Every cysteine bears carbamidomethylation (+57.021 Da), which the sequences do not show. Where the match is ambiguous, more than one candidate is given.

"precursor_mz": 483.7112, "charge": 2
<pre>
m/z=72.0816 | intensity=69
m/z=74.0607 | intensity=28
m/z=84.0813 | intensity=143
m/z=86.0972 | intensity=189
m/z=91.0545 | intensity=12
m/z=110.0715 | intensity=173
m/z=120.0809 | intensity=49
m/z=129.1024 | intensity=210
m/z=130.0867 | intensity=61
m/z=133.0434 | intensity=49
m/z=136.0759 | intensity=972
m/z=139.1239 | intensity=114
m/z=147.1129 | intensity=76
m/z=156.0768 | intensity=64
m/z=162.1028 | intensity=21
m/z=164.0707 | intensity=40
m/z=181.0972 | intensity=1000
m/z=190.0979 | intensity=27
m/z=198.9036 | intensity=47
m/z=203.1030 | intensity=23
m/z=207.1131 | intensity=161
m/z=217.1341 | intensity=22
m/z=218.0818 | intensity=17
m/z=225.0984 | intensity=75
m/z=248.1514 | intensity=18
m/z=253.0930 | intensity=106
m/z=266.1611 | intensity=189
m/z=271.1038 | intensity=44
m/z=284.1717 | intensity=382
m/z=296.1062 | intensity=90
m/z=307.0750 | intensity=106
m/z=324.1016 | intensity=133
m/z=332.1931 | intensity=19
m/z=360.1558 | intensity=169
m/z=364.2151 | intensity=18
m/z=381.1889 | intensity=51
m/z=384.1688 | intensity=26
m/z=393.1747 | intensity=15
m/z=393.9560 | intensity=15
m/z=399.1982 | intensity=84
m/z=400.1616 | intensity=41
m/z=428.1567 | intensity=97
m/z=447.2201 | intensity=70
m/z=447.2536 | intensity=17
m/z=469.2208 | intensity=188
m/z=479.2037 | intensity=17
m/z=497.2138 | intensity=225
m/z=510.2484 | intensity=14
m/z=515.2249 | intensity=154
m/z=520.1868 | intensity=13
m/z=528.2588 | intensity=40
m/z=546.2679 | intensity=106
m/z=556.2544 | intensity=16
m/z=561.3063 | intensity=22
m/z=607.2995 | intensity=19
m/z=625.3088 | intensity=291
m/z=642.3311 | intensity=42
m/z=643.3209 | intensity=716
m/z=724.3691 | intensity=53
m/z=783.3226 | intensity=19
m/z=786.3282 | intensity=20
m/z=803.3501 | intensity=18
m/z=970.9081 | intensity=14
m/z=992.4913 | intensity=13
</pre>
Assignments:
147.1129 y1
284.1717 y2
399.1982 y3
546.2679 y4
643.3209 y5
803.3501 y6
324.1016 b2
129.1024 y1-18
130.0867 y1-17
266.1611 y2-18
381.1889 y3-18
528.2588 y4-18
625.3088 y5-18
786.3282 y6-17
393.1747 y6-18^2
296.1062 a2
225.0984 int DH-28
253.0930 int DH
360.1558 int PFD
400.1616 int FDH
497.2138 int PFDH
520.1868 int CPFD
84.0813 imm K-17
110.0715 imm H
120.0809 imm F
133.0434 imm C(cam)
136.0759 imm Y
Peptide: YCPFDHK
Confidence: 0.99
Could also be: n/a
Mods: only the fixed ones
Chemical formula: C44H59N11O12S
Theoretical neutral mass: 965.4065 Da
Precursor mass error: +1.4 ppm
Matched intensity: 61%
Bonds covered: 6 of 6
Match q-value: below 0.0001
Precursor neutral mass: 965.408 Da
Order not shown by the fragments: none

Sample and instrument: Experimental condition: organism: Treponema phagedenis; material: cell pellet. Proteins were digested with trypsin. Which instrument? Q Exactive.